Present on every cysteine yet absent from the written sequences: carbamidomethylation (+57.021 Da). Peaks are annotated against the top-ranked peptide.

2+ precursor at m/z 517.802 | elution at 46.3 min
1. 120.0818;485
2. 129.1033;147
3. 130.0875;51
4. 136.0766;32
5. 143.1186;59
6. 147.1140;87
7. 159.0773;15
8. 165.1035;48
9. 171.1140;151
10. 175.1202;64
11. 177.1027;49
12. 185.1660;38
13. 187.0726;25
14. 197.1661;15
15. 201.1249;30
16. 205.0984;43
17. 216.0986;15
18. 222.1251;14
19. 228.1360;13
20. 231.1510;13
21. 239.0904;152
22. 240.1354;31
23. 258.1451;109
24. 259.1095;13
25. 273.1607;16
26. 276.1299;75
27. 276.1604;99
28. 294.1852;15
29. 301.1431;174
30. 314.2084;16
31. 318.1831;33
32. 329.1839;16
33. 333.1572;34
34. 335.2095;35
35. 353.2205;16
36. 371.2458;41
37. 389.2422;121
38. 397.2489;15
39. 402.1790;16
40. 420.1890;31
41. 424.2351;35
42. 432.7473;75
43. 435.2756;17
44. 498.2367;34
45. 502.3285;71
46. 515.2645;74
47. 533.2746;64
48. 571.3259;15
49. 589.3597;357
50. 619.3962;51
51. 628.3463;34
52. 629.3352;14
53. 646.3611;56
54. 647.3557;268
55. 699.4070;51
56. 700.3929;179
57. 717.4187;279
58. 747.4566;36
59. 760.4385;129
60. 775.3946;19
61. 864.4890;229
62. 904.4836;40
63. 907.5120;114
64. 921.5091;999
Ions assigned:
921.5091	y8
120.0818	imm(F)
589.3597	y5
717.4187	y6
864.4890	y7
700.3929	y6-17
171.1140	b2
129.1033	y1-18
389.2422	y3
258.1451	y2-18
276.1604	y2
147.1140	y1
432.7473	y7^2
515.2645	b5-18
502.3285	y4
533.2746	b5
143.1186	a2
646.3611	b6
699.4070	y6-18
130.0875	y1-17
177.1027	internal-GF-28
205.0984	internal-GF
904.4836	y8-17
424.2351	y7-17^2
333.1572	internal-GFQ
628.3463	b6-18
318.1831	b3
420.1890	internal-GFQS
201.1249	internal-SL
314.2084	internal-SLI
329.1839	internal-QSL
216.0986	internal-QS
629.3352	b6-17
Plausible peptides:
* IGFQSLIQ[Deamidated]K (confident, 99%)
Modified residues: deamidation on Q8 | Formula: C48H79N11O14 | Calculated monoisotopic mass: 1033.5808 Da | Explained intensity: 73% | Backbone bonds with an ion: 8 of 8 | Taxon: Homo sapiens

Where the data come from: Sample from Homo sapiens. Proteins were proteolysed with trypsin. Which fragmentation method? HCD.